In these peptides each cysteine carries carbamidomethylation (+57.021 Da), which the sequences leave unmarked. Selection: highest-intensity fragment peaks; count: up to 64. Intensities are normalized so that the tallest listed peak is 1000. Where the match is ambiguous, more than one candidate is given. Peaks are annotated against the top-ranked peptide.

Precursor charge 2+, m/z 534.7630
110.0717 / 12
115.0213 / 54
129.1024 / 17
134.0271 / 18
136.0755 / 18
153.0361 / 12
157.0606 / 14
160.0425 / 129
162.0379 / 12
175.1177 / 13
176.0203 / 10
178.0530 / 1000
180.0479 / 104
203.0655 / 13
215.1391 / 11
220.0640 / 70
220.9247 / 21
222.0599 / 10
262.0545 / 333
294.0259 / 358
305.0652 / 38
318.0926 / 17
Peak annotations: 203.0655 b2 +SD, 318.0926 b3 +D, 129.1024 y1-H2O, 136.0755 Imm-Y
Ranking:
1. SDDYVAIASK (confidence 0.60)
2. another sequence or form (confidence 0.40)
Precursor neutral mass: 1067.511 Da

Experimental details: Protein digestion was performed with trypsin. Data acquired on Orbitrap Fusion. Charge deconvolution was applied to those fragments whose charge was readable.